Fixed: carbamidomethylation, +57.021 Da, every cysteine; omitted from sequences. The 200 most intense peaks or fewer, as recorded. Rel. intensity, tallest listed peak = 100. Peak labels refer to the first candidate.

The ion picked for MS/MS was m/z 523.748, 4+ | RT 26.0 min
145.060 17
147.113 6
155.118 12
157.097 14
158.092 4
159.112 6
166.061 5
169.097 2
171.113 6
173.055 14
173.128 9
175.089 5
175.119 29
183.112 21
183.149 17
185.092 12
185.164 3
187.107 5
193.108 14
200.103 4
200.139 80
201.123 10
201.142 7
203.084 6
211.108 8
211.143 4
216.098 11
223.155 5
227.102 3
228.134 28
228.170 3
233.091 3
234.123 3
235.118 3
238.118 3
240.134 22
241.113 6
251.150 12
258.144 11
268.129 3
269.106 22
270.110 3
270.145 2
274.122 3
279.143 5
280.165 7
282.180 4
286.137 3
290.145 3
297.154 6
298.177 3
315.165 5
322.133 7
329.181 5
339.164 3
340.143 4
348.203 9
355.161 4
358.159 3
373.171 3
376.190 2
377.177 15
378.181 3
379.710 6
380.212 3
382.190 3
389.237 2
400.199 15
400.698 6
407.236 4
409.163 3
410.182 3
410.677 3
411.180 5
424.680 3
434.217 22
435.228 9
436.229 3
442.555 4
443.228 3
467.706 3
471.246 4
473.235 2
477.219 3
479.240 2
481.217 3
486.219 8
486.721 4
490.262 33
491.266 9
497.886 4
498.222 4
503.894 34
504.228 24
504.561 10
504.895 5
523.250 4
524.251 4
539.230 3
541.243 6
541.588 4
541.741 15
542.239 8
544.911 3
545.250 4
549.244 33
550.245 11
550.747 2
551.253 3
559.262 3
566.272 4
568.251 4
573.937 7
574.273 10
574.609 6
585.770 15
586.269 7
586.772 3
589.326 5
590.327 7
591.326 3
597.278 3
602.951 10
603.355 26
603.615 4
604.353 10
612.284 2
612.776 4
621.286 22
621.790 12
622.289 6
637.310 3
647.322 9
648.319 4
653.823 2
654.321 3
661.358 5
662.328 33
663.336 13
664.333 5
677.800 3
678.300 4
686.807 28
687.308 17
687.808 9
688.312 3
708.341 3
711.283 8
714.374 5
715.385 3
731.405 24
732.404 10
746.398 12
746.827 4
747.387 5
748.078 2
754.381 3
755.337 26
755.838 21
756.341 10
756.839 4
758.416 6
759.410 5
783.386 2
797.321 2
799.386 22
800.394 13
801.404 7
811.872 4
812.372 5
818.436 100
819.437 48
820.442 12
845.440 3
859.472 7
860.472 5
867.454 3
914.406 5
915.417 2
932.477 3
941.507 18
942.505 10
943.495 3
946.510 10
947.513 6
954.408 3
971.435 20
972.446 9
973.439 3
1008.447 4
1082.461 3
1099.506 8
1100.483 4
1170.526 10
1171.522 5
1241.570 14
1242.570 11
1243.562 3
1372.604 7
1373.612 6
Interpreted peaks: a2 = 145.060 | y1-NH3 = 158.092 | b2 = 173.055 | y1 = 175.119 | a3 = 258.144 | b3-H2O = 268.129 | int(MAA) = 274.122 | int(LSP-H2O) = 280.165 | b3 = 286.137 | int(LSP) = 298.177 | int(HMA) = 340.143 | int(PIH) = 348.203 | b4-H2O = 355.161 | b4 = 373.171 | int(IHM) = 382.190 | y6 2+ = 400.199 | y6 2+ isotope = 400.698 | int(HMAA) = 411.180 | y3 = 434.217 | y8-H2O 2+ = 477.219 | int(PIHM) = 479.240 | y8 2+ = 486.219 | y8 2+ isotope = 486.721 | y13 3+ = 503.894 | y13 3+ isotope = 504.228 | y13 3+ 2nd isotope = 504.561 | y13 3+ 3rd isotope = 504.895 | y9-H2O 2+ = 541.243 | y14 3+ = 541.588 | y9-NH3 2+ = 541.741 | y9-NH3 2+ isotope = 542.239 | y4 = 549.244 | y4 isotope = 550.245 | y4 2nd isotope = 551.253 | y15 3+ = 573.937 | y15 3+ isotope = 574.273 | y15 3+ 2nd isotope = 574.609 | y10 2+ = 585.770 | y10 2+ isotope = 586.269 | y10 2+ 2nd isotope = 586.772 | y16 3+ = 602.951 | y11-H2O 2+ = 612.284 | y11-NH3 2+ = 612.776 | y11 2+ = 621.286 | y11 2+ isotope = 621.790 | y11 2+ 2nd isotope = 622.289 | y5 = 662.328 | y5 isotope = 663.336 | y12-H2O 2+ = 677.800 | y12-NH3 2+ = 678.300 | y12 2+ = 686.807 | y12 2+ isotope = 687.308 | y12 2+ 2nd isotope = 687.808 | y12 2+ 3rd isotope = 688.312 | y13-NH3 2+ = 746.827 | y13 2+ = 755.337 | y13 2+ isotope = 755.838 | y13 2+ 2nd isotope = 756.341 | y13 2+ 3rd isotope = 756.839 | y6 = 799.386 | y6 isotope = 800.394 | y6 2nd isotope = 801.404 | y14 2+ = 811.872 | y14 2+ isotope = 812.372 | y7 = 914.406 | y7 isotope = 915.417 | y8-NH3 = 954.408 | y8 = 971.435 | y8 isotope = 972.446 | y9-NH3 = 1082.461 | y10 = 1170.526 | y10 isotope = 1171.522 | y11 = 1241.570 | y11 isotope = 1242.570 | y12 = 1372.604 | y12 isotope = 1373.612
Ranked matches:
1. N[Deamidated]GLSPIHMAAQGDHLDCVR (95%)
Mods: deamidation on N1
Molecular formula: C86H138N28O29S2
Theoretical neutral mass: 2090.9626 Da
Intensity explained: 43%
Measured neutral mass: 2090.963 Da

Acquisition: The protease used was trypsin. Setup: Q Exactive HF, HCD.